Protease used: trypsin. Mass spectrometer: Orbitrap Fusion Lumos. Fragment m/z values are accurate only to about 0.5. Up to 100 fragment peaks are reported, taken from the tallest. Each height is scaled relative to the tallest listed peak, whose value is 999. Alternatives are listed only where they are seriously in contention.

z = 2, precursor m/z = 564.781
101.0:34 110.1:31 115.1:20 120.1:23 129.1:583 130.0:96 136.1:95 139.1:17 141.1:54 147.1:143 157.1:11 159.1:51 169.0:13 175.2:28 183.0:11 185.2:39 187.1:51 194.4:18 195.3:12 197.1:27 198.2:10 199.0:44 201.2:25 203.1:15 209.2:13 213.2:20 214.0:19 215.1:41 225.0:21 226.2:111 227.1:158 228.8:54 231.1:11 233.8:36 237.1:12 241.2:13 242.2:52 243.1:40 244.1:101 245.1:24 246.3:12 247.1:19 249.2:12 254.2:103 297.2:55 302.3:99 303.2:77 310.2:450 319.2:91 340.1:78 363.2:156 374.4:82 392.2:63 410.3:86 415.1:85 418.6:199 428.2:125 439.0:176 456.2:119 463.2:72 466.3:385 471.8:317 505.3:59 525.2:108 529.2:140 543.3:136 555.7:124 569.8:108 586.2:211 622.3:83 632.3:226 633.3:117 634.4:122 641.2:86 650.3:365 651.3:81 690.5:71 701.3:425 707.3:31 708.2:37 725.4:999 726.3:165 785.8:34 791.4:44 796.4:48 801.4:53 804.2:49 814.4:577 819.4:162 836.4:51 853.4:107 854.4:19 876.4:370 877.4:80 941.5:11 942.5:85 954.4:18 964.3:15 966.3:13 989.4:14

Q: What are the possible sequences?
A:
  ADKLDFEYK 99%

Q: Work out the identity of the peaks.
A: 120.1 [imm(F)]; 129.1 [y1-H2O]; 136.1 [imm(Y)]; 147.1 [y1]; 159.1 [a2]; 187.1 [b2]; 297.2 [b3-H2O]; 310.2 [y2]; 410.3 [b4-H2O or b7++]; 428.2 [b4]; 471.8 [y7++]; 525.2 [b5-H2O]; 529.2 [y8++]; 543.3 [b5]; 555.7 [prec-H2O++]; 586.2 [y4]; 701.3 [y5]; 791.4 [a7]; 796.4 [y6-H2O]; 801.4 [b7-H2O]; 814.4 [y6]; 819.4 [b7]; 942.5 [y7]

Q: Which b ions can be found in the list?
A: b2, b4, b5 and b7.

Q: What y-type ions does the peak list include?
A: y1, y2, y4, y5, y6, y7 and y8.

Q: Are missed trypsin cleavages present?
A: Missed after K3; count 1.